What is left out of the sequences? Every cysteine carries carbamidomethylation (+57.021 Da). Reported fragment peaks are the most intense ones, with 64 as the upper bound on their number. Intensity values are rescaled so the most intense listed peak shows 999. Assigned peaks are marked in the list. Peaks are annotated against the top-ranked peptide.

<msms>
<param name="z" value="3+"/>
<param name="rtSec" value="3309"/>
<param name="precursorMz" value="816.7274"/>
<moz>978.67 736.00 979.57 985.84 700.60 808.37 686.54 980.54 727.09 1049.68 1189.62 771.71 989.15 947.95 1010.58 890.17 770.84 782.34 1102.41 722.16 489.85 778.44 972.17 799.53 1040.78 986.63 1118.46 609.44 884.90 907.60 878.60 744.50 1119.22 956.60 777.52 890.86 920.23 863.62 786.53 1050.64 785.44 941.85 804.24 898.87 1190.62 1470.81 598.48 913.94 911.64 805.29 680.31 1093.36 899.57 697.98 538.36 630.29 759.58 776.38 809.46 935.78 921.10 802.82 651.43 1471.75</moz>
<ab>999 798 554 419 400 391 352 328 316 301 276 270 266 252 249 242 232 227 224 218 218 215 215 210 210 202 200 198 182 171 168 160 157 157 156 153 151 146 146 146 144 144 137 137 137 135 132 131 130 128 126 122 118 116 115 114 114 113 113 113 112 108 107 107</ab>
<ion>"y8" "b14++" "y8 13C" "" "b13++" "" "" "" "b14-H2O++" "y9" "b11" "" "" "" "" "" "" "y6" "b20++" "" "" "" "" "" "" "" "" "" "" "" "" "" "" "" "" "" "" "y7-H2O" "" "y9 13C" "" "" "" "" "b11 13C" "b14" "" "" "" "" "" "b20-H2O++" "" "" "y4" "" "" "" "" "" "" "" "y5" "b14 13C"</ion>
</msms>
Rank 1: AGFTLSGHEECPIAPVMLYEAR (good, 90%)
Formula: C108H166N28O33S2
Cleavages seen: 7 of 21
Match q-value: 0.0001
Protein match: 2-amino-3-ketobutyrate coenzyme A ligase, mitochondrial (Tb08.11J15.760, Q57YK7)
Position in protein: 323-344
Organism: Trypanosoma brucei
Measured neutral mass: 2447.160 Da

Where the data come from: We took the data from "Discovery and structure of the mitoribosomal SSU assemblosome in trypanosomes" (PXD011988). This sample is of Trypanosoma brucei brucei TREU927 origin. Sample conditions: strain: TREU927; material: affinity-purified mitoribosomal small subunit assembly intermediate. Proteins were cut into peptides with trypsin. Instrument used: LTQ Orbitrap Elite. Fragments were measured at unit resolution, so match them within 0.5 m/z.